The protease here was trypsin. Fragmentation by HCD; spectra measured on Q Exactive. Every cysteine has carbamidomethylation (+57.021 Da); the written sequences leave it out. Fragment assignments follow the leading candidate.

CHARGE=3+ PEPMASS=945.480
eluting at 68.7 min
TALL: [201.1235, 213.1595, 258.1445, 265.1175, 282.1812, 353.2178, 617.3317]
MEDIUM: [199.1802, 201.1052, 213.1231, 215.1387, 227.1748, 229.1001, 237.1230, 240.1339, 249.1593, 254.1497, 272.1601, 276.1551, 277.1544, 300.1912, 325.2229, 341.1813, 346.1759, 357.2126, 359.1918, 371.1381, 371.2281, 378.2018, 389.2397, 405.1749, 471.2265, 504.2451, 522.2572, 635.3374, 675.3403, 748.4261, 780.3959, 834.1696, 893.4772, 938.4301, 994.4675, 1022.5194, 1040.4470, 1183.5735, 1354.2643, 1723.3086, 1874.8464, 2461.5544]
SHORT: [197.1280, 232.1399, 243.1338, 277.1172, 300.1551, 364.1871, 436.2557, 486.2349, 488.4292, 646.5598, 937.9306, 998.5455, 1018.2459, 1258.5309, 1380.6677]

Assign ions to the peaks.
276.16 is y2, 389.24 is y3, 617.33 is y5, 780.40 is y6, 893.48 is y7, 1022.52 is y8, 1380.67 is y11, 1874.85 is y15, 937.93 is y15 2+, 994.47 is y16 2+, 213.16 is b2, 300.19 is b3, 371.23 is b4, 258.14 is y2-H2O, 282.18 is b3-H2O, 353.22 is b4-H2O, 199.18 is int II-CO, 201.11 is int PM-CO, 201.12 is int IS, 215.14 is int EL-CO, 227.17 is int II, 229.10 is int PM, 237.12 is int TY-CO, 243.13 is int EL, 249.16 is int YI-CO, 254.15 is int ISA-H2O, 265.12 is int TY, 272.16 is int ISA, 277.12 is int FE, 277.15 is int YI, 346.18 is int VTY-H2O, 359.19 is int SAVT, 364.19 is int VTY, 378.20 is int TYI, 471.23 is int PMIE, 938.43 is y15 2+ iso1

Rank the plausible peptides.
VISAVTYIISMFEDDKELYPMIEK (99%)

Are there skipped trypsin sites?
1 altogether: after K16.

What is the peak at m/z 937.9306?
m/z 937.9306, ion y15 2+, the last 15 residues (SMFEDDKELYPMIEK), charge 2+.